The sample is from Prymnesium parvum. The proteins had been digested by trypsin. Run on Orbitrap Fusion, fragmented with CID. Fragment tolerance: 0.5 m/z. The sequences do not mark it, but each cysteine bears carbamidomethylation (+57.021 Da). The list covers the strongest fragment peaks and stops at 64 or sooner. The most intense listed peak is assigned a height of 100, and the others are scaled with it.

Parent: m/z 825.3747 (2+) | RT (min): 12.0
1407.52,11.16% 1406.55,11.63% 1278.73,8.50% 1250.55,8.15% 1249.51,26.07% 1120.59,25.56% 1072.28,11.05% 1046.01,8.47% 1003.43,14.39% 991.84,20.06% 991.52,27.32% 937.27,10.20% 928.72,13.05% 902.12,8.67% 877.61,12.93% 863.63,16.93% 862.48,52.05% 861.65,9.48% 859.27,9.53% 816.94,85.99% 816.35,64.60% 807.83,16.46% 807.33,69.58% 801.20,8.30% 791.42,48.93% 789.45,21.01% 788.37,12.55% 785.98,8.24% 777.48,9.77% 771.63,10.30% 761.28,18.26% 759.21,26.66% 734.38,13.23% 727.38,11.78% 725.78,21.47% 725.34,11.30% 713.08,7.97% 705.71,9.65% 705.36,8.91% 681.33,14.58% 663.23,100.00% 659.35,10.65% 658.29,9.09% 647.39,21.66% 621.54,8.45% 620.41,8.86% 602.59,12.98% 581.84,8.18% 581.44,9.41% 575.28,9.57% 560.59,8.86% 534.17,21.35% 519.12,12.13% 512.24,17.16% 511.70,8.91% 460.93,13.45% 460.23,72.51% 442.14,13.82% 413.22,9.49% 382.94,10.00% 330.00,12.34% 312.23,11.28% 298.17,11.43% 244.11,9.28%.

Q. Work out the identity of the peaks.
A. 647.39 y6; 734.38 y7; 791.42 y8; 862.48 y9; 991.52 y10; 1120.59 y11; 1249.51 y12; 725.34 y14^2+; 659.35 b6; 788.37 b7; 859.27 b8; 1003.43 b10; 1406.55 b14; 512.24 b5-H2O; 244.11 a3 or y2; 816.35 prec-H2O^2+; 863.63 y9 isotope; 1250.55 y12 isotope; 1407.52 b14 isotope

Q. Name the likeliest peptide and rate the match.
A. EAAEEEEAGSSSTKPK
Estimated confidence: 0.99
Also possible: none close

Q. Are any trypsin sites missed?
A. None.

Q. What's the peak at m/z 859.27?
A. m/z 859.27 is due to b8, that is, the first 8 residues (EAAEEEEA), charge 1+.